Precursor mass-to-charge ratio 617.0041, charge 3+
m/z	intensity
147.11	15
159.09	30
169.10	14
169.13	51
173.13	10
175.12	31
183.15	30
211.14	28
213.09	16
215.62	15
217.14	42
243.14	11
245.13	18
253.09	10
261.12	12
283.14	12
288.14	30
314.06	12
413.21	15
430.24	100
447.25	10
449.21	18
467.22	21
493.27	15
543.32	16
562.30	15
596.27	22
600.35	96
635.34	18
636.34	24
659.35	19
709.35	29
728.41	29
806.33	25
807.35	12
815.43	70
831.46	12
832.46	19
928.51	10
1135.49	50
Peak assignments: [(175.12, "y1"), (430.24, "y4"), (215.62, "y4++"), (543.32, "y5"), (600.35, "y6"), (728.41, "y7"), (815.43, "y8"), (928.51, "y9"), (245.13, "b2"), (413.21, "y4-NH3"), (217.14, "a2"), (169.10, "int(PA)"), (183.15, "int(PL-CO)"), (211.14, "int(PL)"), (283.14, "int(PAGG)"), (467.22, "int(PAGGPS)"), (493.27, "int(PLPAGG)")]
Best match: IMPLPAGGPSISQGLPASR, probability 90%
Mods: none
Monoisotopic mass: 1847.9928 Da
Error: -1.2 ppm
Explained intensity: 55%
Backbone bonds with an ion: 8 of 18
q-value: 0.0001
Protein match: Nuclear receptor corepressor 1 (NCOR1, O75376)
Location: 1795-1813
Measured neutral mass: 1847.990 Da

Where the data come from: This one is from Homo sapiens. Experimental condition: material: cells; extract: streptavidin pull-down of biotinylated proteins. Protease for the digest: trypsin. Measurements were performed with Q Exactive HF as the instrument. Peaks come from MaxQuant's processed lists, in which most multiply charged fragments are given as 1+.